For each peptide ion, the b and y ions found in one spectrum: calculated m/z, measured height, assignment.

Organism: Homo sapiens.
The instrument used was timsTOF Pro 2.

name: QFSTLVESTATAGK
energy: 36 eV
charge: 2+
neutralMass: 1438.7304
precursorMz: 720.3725
productMz: [577.298,764.378,548.304,447.256,863.447,635.336,1077.579,676.366,805.409,276.134,1164.611]
intensity: [100,75,67,61,55,51,48,18,18,15,15]
ann: ["b5","y8","y6","y5","y9","y7","y11","b6","b7","b2","y12"]

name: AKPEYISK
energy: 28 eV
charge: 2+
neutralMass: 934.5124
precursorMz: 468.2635
productMz: [736.388,510.292,347.229,639.335,789.414,234.145,864.483,702.382]
intensity: [100,39,27,26,18,18,11,7]
ann: ["y6","y4","y3","y5","b7","y2","y7","b6"]

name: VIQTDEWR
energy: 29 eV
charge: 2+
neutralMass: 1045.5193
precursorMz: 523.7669
productMz: [706.315,834.374,605.268,341.218,361.198,490.241,947.458,213.160,442.266,686.336]
intensity: [100,93,41,30,26,22,20,15,12,11]
ann: ["y5","y6","y4","b3","y2","y3","y7","b2","b4","b6"]

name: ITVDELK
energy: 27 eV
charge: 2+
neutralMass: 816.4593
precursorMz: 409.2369
productMz: [704.383,603.335,389.239,260.197,504.266,558.277]
intensity: [100,91,20,16,15,14]
ann: ["y6","y5","y3","y2","y4","b5"]

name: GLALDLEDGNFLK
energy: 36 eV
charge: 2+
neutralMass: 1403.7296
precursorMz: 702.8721
productMz: [1050.510,822.399,242.150,693.357,470.261,578.330,935.483,1163.594,521.308,355.234,712.388,260.197,407.265,583.345,1234.631,998.479,1145.547]
intensity: [100,92,77,41,33,31,30,28,19,18,13,13,12,12,7,5,4]
ann: ["y9","y7","b3","y6","b5","y5","y8","y10","y4","b4","b7","y2","y3","b6","y11","b10","b11"]

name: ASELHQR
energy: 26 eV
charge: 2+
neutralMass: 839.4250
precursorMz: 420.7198
productMz: [553.320,440.236,303.178,682.363,288.119,769.395,401.203,666.321]
intensity: [100,89,61,61,55,32,28,18]
ann: ["y4","y3","y2","y5","b3","y6","b4","b6"]

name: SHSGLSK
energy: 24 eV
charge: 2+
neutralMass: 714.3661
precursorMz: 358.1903
productMz: [234.145,491.282,312.130,404.250,369.152,225.098,482.236,569.268]
intensity: [100,90,81,69,56,42,28,14]
ann: ["y2","y5","b3","y4","b4","b2","b5","b6"]

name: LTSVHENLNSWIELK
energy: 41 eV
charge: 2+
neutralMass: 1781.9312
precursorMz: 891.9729
productMz: [389.239,667.341,894.468,302.171,502.324,1116.605,260.197,889.478,1245.647,775.435,538.298]
intensity: [100,93,59,56,53,39,37,36,32,29,15]
ann: ["y3","b6","b8","b3","y4","y9","y2","y7","y10","y6","b5"]

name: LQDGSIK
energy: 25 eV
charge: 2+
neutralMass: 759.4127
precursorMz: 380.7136
productMz: [519.277,647.336,404.250,347.229,242.150,260.197,501.230,614.314,357.177]
intensity: [100,71,38,21,21,18,12,5,4]
ann: ["y5","y6","y4","y3","b2","y2","b5","b6","b3"]

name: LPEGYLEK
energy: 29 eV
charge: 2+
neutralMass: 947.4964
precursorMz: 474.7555
productMz: [738.367,835.420,609.324,552.303,560.271,389.239,340.187,276.155,397.208,673.356]
intensity: [100,90,80,47,44,41,39,31,28,22]
ann: ["y6","y7","y5","y4","b5","y3","b3","y2","b4","b6"]

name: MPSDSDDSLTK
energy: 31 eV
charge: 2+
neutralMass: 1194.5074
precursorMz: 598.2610
productMz: [248.160,633.218,948.362,1064.474,967.421,1049.409,448.277,316.133,835.277,765.362,880.389]
intensity: [100,48,39,39,38,34,33,30,25,23,10]
ann: ["y2","b6","b9","y10","y9","b10","y4","b3","b8","y7","y8"]